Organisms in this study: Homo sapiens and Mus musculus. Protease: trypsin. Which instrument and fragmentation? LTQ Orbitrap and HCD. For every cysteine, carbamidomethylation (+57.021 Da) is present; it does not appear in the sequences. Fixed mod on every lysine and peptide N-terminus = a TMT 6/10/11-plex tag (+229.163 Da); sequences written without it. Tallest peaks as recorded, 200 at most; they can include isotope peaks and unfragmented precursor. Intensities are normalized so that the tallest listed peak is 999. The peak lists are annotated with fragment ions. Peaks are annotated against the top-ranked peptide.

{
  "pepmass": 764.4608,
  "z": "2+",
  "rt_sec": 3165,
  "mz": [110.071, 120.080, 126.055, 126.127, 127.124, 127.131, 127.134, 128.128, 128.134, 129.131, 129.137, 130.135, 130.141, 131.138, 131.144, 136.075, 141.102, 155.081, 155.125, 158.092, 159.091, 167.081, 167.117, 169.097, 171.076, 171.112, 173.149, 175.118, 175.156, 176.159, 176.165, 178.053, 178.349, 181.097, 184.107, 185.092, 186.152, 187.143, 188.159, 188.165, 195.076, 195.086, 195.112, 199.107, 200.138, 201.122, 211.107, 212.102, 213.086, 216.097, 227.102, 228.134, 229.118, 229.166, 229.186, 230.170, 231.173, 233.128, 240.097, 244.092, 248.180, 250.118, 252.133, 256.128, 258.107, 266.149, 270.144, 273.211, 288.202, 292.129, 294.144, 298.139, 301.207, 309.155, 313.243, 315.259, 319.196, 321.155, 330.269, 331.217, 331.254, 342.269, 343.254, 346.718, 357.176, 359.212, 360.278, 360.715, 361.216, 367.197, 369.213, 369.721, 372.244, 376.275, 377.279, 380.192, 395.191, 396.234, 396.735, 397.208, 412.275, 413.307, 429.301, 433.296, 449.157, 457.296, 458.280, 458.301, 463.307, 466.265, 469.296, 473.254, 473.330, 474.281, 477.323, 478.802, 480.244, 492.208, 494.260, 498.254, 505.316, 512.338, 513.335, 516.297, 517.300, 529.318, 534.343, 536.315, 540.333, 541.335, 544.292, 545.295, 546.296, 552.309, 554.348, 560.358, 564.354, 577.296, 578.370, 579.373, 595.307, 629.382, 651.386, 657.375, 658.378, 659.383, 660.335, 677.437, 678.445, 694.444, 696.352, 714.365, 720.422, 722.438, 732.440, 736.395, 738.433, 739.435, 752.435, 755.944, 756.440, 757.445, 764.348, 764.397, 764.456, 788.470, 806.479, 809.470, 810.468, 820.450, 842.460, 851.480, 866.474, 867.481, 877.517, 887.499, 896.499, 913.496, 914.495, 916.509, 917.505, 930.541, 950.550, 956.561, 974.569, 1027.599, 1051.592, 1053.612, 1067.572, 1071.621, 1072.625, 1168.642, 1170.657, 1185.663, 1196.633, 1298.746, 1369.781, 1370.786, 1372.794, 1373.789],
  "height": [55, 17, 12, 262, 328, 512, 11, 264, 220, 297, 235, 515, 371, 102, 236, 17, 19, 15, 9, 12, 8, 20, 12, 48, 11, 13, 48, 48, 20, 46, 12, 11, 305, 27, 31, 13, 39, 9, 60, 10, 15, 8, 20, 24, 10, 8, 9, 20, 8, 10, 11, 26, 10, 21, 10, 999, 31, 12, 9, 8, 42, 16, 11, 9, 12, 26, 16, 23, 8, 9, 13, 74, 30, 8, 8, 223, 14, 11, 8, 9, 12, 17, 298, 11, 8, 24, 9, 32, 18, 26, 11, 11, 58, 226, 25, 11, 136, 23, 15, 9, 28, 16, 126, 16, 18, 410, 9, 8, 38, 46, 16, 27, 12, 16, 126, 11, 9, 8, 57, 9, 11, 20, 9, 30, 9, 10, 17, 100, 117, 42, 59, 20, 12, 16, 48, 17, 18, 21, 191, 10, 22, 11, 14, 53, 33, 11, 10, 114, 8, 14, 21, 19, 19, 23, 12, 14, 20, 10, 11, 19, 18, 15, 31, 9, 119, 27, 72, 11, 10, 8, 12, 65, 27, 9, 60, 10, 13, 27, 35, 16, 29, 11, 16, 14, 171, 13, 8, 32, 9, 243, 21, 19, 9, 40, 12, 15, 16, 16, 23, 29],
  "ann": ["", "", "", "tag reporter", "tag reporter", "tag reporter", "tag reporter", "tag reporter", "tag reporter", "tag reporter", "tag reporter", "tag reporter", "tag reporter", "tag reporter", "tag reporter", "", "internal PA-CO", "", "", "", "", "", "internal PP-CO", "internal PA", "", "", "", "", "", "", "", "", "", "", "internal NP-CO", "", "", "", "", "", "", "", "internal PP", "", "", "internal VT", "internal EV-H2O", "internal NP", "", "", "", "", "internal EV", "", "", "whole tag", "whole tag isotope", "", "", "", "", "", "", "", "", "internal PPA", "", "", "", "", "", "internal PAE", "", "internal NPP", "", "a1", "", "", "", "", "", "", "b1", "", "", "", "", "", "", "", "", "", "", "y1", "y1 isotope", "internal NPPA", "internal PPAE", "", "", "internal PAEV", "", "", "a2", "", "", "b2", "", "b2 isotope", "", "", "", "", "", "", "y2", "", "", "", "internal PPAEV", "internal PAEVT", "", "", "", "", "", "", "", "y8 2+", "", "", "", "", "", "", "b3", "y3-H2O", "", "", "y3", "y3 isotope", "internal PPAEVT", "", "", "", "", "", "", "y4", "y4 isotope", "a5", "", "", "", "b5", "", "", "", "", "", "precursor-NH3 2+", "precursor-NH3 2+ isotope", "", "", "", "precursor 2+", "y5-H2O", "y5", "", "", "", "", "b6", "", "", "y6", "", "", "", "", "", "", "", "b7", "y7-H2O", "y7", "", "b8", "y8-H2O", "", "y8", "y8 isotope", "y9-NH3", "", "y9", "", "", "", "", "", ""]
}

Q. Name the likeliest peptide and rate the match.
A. LNPPAEVTTK (confidence 99%)

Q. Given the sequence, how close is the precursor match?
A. The calculated m/z equals 764.4610; accordingly, the error equals -0.2 ppm.

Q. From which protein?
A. X-ray repair cross-complementing protein 5 (XRCC5, P13010, Homo sapiens), residues 516 to 525.

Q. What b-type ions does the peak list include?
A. b1, b2, b3, b5, b6, b7 and b8.

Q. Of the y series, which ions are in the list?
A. y1, y2, y3, y4, y5, y6, y7, y8 and y9.